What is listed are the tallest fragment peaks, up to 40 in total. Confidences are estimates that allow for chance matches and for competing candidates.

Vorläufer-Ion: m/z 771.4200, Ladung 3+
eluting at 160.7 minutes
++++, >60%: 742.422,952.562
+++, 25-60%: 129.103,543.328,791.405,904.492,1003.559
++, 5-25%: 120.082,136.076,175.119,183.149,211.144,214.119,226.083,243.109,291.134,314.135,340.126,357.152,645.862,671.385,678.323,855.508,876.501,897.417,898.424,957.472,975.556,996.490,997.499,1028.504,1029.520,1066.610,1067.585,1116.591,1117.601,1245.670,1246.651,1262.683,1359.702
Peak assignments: y1 +R (175.119) | y5 (543.328) | y6 +Q (671.385) | y7 +A (742.422) | y8 +I (855.508) | y9 +P (952.562) | y10 +N[Deamidated] (1067.585) | b5 (678.323) | b6 +L (791.405) | b7 +L (904.492) | b8 +V (1003.559) | b9 +N (1117.601) | b10 +Q (1245.670) | a7 (876.501) | int. PI-28 (183.149) | int. PI (211.144) | int. VN (214.119) | int. NQ (243.109) | immonium Y (136.076)
Peptide: RTYQELLVNQN[Deamidated]PIAQPLASR
How sure: 0.45
Competing matches: RTYQELLVNQNPIAQPLASR via the M+1 peak (prob. 0.35); RTYQELLVNQ[Deamidated]NPIAQPLASR (prob. 0.20)
Taxon: Homo sapiens

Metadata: The sample derives from Homo sapiens. Sample conditions: strain: HEK293T; material: cells; method: Q Exactive, data-dependent MS/MS. These are HCD spectra.